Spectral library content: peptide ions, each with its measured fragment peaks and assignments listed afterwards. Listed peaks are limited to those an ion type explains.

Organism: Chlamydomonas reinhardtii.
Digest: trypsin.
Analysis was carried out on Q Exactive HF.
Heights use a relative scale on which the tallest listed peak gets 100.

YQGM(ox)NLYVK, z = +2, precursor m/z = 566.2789
129.102: 8 "y_1-H2O"
136.076: 32 "Y immonium"
147.113: 10 "y_1"
246.181: 8 "y_2"
292.129: 5 "b_2"
409.245: 12 "y_3"
432.191: 6 "b_4-CH4SO"
522.331: 6 "y_4"
636.370: 7 "y_5"
776.430: 100 "y_7-CH4SO"
840.427: 59 "y_7"
Reliability: 0.99

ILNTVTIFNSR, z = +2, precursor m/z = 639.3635
120.081: 4 "F immonium"
175.119: 4 "y_1"
199.181: 7 "a_2"
227.174: 4 "b_2"
315.166: 3 "int. NTV"
341.218: 3 "b_3"
376.189: 4 "y_3"
424.256: 5 "b_4-H2O"
523.264: 12 "y_4"
636.343: 9 "y_5"
737.395: 99 "y_6"
836.463: 39 "y_7"
937.504: 22 "y_8"
1051.553: 100 "y_9"
Reliability: 0.99

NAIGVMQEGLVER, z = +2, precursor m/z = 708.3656
158.092: 3 "a_2"
175.119: 5 "y_1"
186.087: 3 "b_2"
299.172: 5 "b_3"
341.217: 4 "int. AIGV"
356.188: 5 "b_4"
830.431: 17 "y_7"
961.479: 32 "y_8"
1117.558: 100 "y_10"
Reliability: 0.90

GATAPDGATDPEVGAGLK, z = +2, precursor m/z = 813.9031
129.102: 3 "y_1-H2O"
147.113: 2 "y_1"
212.103: 12 "b_3-H2O"
230.113: 6 "b_3"
270.108: 3 "int. PDG"
283.140: 11 "b_4-H2O"
301.150: 2 "b_4"
341.145: 3 "int. APDG"
370.242: 2 "y_4-H2O"
388.252: 4 "y_4"
445.276: 11 "y_5"
544.341: 5 "y_6"
557.221: 14 "int. PDGATD"
623.272: 5 "b_8-H2O"
770.440: 100 "y_8"
885.465: 12 "y_9"
986.505: 41 "y_10"
1114.580: 14 "y_12"
1326.653: 14 "y_14"
Reliability: 0.99

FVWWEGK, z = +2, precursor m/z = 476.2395
120.081: 72 "F immonium"
147.113: 15 "y_1"
159.092: 19 "W immonium"
219.149: 67 "a_2"
315.165: 24 "y_3-H2O"
333.177: 41 "y_3"
519.253: 58 "y_4"
705.337: 100 "y_5"
Reliability: 0.95